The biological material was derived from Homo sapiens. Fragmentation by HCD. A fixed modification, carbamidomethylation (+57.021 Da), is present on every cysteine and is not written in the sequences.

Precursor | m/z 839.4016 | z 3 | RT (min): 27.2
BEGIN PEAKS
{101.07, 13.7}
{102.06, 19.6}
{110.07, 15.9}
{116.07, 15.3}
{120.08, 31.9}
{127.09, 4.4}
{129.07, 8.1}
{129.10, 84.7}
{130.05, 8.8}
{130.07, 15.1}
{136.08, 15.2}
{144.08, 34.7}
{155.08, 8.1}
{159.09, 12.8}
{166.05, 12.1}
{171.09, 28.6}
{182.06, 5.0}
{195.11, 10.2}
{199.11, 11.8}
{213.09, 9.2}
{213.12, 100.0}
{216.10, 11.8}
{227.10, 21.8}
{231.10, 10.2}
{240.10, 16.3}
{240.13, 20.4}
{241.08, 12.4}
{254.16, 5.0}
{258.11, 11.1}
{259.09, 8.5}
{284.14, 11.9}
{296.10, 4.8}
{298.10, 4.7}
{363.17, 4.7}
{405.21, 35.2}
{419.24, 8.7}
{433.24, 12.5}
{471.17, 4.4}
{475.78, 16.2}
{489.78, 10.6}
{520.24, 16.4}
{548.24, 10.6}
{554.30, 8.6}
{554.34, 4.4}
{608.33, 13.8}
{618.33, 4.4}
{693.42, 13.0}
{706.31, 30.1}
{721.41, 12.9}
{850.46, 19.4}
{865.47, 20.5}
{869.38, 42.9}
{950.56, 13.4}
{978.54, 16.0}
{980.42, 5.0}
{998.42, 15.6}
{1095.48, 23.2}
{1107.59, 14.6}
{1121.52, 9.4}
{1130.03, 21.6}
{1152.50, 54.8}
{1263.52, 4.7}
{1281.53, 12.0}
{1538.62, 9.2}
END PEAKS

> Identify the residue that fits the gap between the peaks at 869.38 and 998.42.
A difference of 129.04 is observed; it matches glutamate (E), residue mass 129.04.

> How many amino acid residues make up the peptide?
Peptide length = 20 residues.

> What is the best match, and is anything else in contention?
KEPRAPWIEQEGPEYWDRET
Estimated probability: 99%

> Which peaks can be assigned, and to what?
101.07 imm(Q); 102.06 y1-H2O; 127.09 int GP-CO; 136.08 imm(Y); 155.08 int GP; 159.09 imm(W); 199.11 int EP-CO; 227.10 int EP; 231.10 y2-H2O; 240.10 int EQ-H2O; 240.13 b2-H2O; 254.16 int PR; 258.11 int EQ; 284.14 int PW; 405.21 y3; 433.24 b7^2; 489.78 b8^2; 520.24 y4; 548.24 y8^2; 554.30 b9^2; 608.33 int PRAPW; 618.33 b10^2; 706.31 y5; 721.41 int PRAPWI; 865.47 b7; 869.38 y6; 980.42 y7-H2O; 998.42 y7; 1095.48 y8; 1107.59 b9; 1121.52 y18-NH3^2; 1130.03 y18^2; 1152.50 y9; 1263.52 y10-H2O; 1281.53 y10